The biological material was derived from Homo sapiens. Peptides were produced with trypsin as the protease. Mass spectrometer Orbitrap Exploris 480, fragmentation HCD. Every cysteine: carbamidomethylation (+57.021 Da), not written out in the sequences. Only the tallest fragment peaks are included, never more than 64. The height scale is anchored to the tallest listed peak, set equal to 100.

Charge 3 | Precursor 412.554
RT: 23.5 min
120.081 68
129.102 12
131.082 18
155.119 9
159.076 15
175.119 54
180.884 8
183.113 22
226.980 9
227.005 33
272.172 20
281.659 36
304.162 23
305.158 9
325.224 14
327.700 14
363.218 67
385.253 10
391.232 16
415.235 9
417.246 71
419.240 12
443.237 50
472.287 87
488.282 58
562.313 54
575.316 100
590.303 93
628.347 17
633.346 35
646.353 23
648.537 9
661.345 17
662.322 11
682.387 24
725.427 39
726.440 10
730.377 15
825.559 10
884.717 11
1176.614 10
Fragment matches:
575.316 y5
590.303 b6
417.246 y3
120.081 imm(F)
488.282 y4
175.119 y1
562.313 a6
443.237 b5
633.346 a7
646.353 y6
304.162 y2
131.082 int. AS-CO
628.347 y6-H2O
661.345 b7
159.076 int. AS
Assignment: TRAGGFASALER (prob. 99%)
Molecular formula: C52H86N18O17
Intensity explained: 57%
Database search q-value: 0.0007
Taxon: Homo sapiens
Measured neutral mass: 1234.640 Da
Residues whose order the peaks leave open: T1-G5